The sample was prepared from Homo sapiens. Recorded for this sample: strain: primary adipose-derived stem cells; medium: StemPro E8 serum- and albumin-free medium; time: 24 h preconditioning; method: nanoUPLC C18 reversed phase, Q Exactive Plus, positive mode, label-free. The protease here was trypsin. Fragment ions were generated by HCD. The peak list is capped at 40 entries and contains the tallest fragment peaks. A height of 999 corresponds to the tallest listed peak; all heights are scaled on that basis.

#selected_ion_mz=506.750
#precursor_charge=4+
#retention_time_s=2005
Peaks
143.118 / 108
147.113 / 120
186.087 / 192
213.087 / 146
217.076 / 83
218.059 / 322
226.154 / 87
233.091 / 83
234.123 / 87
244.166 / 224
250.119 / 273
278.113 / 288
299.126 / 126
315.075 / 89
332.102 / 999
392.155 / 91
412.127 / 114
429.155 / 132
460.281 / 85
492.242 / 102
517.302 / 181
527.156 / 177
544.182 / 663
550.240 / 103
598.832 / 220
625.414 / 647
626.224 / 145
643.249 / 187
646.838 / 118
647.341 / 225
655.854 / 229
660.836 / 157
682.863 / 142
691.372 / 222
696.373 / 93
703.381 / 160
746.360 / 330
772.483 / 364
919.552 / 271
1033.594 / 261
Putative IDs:
* C[Carbamidomethyl]GNPDVANYNFFPRKPK	very strong, 99%
Modified residues: carbamidomethylation on C1; Molecular formula: C91H134N26O25S; Monoisotopic mass: 2022.9734 Da; Share of listed intensity explained: 82%; Cleavages seen: 13 of 16; From protein: 72 kDa type IV collagenase (MMP2, P08253); Measured neutral mass: 2022.971 Da
Fragment ions:
147.113	y1
186.087	internal-AN
213.087	internal-PD
218.059	b2
226.154	y2-H2O
244.166	y2
250.119	internal-NY-CO
278.113	internal-NY
315.075	b3-NH3
332.102	b3
392.155	internal-NYN
412.127	b4-NH3
429.155	b4
460.281	y7++
517.302	y8++
527.156	b5-NH3
544.182	b5
598.832	y9++
625.414	y5
626.224	b6-NH3
643.249	b6
647.341	y10-NH3++
655.854	y10++
682.863	y11-NH3++
691.372	y11++
772.483	y6
919.552	y7
1033.594	y8